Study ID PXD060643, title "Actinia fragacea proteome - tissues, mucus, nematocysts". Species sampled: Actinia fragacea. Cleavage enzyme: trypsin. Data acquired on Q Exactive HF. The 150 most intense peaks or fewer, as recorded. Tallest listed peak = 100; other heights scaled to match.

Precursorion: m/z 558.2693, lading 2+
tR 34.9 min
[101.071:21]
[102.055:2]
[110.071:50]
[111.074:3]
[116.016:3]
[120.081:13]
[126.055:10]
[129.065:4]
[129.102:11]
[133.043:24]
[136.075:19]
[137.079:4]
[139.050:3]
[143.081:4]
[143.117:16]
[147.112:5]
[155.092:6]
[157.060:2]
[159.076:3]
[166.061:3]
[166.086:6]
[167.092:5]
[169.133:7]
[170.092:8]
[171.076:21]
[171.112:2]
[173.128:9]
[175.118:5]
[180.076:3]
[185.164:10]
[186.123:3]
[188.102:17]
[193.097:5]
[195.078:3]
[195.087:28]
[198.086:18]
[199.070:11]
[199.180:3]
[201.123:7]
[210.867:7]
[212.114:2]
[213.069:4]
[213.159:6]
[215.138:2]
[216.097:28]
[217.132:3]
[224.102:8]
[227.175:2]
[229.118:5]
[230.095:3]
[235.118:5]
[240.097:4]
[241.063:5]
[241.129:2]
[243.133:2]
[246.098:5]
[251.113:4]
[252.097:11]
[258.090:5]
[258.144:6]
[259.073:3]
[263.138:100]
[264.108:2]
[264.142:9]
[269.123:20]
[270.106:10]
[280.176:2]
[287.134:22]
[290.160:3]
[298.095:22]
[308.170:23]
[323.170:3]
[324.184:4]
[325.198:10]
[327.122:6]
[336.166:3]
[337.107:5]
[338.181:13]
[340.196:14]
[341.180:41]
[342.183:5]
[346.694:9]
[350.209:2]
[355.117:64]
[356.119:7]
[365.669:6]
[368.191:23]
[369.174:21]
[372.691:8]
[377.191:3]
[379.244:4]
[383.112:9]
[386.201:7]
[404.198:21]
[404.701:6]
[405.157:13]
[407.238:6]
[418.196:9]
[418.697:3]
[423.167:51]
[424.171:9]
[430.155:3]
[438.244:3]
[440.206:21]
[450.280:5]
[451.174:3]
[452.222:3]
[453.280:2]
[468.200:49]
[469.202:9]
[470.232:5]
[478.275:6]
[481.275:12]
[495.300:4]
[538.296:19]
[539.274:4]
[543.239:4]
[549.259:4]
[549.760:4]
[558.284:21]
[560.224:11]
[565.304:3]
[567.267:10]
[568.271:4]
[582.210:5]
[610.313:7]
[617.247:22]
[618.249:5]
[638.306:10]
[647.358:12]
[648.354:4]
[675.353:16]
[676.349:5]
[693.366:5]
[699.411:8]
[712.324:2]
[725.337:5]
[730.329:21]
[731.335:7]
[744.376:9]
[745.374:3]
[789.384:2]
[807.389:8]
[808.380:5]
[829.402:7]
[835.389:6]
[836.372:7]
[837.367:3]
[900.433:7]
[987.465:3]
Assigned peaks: 166.086 y1 +F; 263.138 y2 +P; 423.167 y3 +C[Carbamidomethyl]; 560.224 y4 +H; 617.247 y5 +G; 730.329 y6 +I; 365.669 y6 2+; 829.402 y7 +V; 900.433 y8 +A; 987.465 y9 +S; 216.097 b2 +QS; 287.134 b3 +A; 386.201 b4 +V; 693.366 b7 +IGH; 405.157 y3-H2O; 198.086 b2-H2O; 199.070 b2-NH3; 269.123 b3-H2O; 270.106 b3-NH3; 368.191 b4-H2O; 369.174 b4-NH3; 481.275 b5-H2O; 538.296 b6-H2O; 539.274 b6-NH3; 675.353 b7-H2O; 338.181 b7-H2O 2+; 835.389 b8-H2O; 836.372 b8-NH3; 418.196 b8-H2O 2+; 101.071 a1; 188.102 a2; 549.259 parent-H2O 2+; 143.117 int AV-CO; 159.076 int SA; 167.092 int GH-CO; 171.112 int AV; 185.164 int VI-CO; 195.087 int GH; 213.159 int VI; 230.095 int C[Carbamidomethyl]P-CO; 258.090 int C[Carbamidomethyl]P; 258.144 int SAV; 298.095 int HC[Carbamidomethyl]; 308.170 int IGH; 355.117 int GHC[Carbamidomethyl]; 407.238 int VIGH; 468.200 int IGHC[Carbamidomethyl]; 110.071 immonium H; 120.081 immonium F; 133.043 immonium C(cam); 111.074 immonium H M+1; 264.142 y2 M+1; 356.119 int GHC[Carbamidomethyl] M+1; 418.697 b8-H2O 2+ M+1; 424.171 y3 M+1; 469.202 int IGHC[Carbamidomethyl] M+1; 549.760 parent-H2O 2+ M+1; 618.249 y5 M+1; 731.335 y6 M+1
Best candidate: QSAVIGHC[Carbamidomethyl]PF
Confidence: near certain
Mods: carbamidomethylation on C8 | Precursor error: +1.0 ppm | Backbone bonds with an ion: 9 of 9 | Residues the ladder does not order: none